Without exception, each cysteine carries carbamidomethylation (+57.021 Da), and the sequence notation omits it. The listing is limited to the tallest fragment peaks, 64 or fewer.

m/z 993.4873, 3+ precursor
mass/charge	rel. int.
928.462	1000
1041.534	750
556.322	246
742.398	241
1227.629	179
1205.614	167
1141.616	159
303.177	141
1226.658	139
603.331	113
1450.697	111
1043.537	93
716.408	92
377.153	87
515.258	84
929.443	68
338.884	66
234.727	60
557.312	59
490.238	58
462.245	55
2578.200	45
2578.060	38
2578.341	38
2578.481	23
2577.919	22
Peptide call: (-17.03)-QAGHLILDNFLDENM(+15.99)GAVLGEWPNAVR 0.90
Molecular formula: C132H200N36O41S
Calculated mass: 2977.4392 Da
Mass error: +0.3 ppm
Matched intensity: 68%
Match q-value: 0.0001
Measured neutral mass: 2977.440 Da
Order taken from the database: Q1-H4, D8-L11, D12-V18, G20-E21, P23-R27
Marked peaks:
ion	m/z
y8	928.462
y9	1041.534
y5	556.322
y6	742.398
b11	1205.614
b6	603.331
b7	716.408
b4	377.153
b5	490.238
a5	462.245

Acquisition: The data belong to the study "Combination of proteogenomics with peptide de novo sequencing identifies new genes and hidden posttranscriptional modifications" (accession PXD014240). The sample derives from Sordaria macrospora. The protease here was trypsin.